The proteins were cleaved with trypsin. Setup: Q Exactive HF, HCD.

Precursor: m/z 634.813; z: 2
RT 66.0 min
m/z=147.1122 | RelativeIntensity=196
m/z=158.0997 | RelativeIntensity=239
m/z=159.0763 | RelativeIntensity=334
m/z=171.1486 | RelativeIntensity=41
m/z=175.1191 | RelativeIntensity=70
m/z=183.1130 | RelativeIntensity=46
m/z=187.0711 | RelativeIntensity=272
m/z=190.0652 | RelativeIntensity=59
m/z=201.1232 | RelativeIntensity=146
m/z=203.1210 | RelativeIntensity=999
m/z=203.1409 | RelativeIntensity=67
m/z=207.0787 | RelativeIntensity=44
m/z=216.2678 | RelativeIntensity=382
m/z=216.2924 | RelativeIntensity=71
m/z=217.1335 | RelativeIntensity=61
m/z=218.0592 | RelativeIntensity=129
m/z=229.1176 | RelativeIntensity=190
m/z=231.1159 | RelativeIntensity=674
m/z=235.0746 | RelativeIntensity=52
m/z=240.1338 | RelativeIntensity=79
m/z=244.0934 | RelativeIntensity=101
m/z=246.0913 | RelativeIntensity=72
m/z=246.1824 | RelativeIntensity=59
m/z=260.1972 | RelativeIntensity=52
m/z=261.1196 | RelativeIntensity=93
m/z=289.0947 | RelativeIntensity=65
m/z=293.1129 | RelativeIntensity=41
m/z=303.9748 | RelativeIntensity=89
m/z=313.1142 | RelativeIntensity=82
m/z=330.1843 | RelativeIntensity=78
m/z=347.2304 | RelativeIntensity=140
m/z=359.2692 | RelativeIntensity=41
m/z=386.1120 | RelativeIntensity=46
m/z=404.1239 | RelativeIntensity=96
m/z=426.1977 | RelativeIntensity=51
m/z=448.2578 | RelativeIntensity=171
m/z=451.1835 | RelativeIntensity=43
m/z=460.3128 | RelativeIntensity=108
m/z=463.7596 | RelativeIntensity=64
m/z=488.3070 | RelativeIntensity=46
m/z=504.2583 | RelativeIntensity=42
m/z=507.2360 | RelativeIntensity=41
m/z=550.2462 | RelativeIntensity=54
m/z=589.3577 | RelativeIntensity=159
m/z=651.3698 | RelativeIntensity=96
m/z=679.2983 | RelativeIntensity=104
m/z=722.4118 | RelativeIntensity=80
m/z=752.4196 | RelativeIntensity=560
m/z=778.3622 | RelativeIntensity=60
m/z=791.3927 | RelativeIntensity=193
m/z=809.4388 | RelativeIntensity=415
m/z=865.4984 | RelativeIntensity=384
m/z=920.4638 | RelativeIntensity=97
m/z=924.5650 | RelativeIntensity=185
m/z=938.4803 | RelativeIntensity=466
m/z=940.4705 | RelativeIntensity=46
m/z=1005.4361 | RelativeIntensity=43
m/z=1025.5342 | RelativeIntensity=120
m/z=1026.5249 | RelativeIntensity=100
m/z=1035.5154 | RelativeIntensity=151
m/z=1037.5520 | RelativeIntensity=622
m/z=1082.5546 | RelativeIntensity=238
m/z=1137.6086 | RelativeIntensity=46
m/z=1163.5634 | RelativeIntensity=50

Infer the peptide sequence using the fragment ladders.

With m/z 634.813 and charge 2+, the precursor has a neutral mass of 1267.611 Da.

From a start of water plus a proton (19.018), the y ions read from the C-terminal end:
y1 147.1122: +128.0944 = K
y2 246.1824: +99.0702 = V
y3 347.2304: +101.0480 = T
y4 460.3128: +113.0824 = L/I
y5 589.3577: +129.0449 = E
y6 752.4196: +163.0619 = Y
y7 865.4984: +113.0788 = L/I
y8 1025.5342: +160.0358 = C(+57.02)
y9 1082.5546: +57.0204 = G
From the end of the y ladder to the whole peptide (MH+): 186.06 = a gap that fits W, or A + D, or E + G (order open)

b ions: N-terminus first, starting mass one proton (1.007):
b? 187.0711: +186.0638 = a gap that fits W, or A + D, or E + G (order open)
b? 244.0934: +57.0223 = G
b? 404.1239: +160.0305 = C(+57.02)

Result: [186.0638 Da]GC[Carbamidomethyl]LYELTVK, incomplete where a mass is shown. L = Leu or Ile.

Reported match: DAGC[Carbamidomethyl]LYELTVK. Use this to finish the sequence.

186.0638 Da is DA, whose residues add up to 186.064.
Total: 1267.612 Da calculated, 1267.611 Da from the precursor.

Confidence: high, 99%
Labelled peaks: {"y1+ +K": 147.1122, "y2+ +V": 246.1824, "y3+ +T": 347.2304, "y4+ +L": 460.3128, "y5+ +E": 589.3577, "y6+ +Y": 752.4196, "y7+ +L": 865.4984, "y8+ +C[Carbamidomethyl]": 1025.5342, "y9+ +G": 1082.5546, "b2+ +DA": 187.0711, "b3+ +G": 244.0934, "b4+ +C[Carbamidomethyl]": 404.1239, "b4-H2O+": 386.1120, "b9-H2O+": 1005.4361, "a2+": 159.0763, "internal-AGC[Carbamidomethyl]": 289.0947}
Probable second peptide in the scan: MVVESAYEVIK, charge 2, m/z 634.33; its peaks: b2+ 231.1159, y2+ 260.1972, b3+ 330.1843, y4+ 488.3070, y5+ 651.3698, y6+ 722.4118, y7+ 809.4388, y8+ 938.4803, y9+ 1037.5520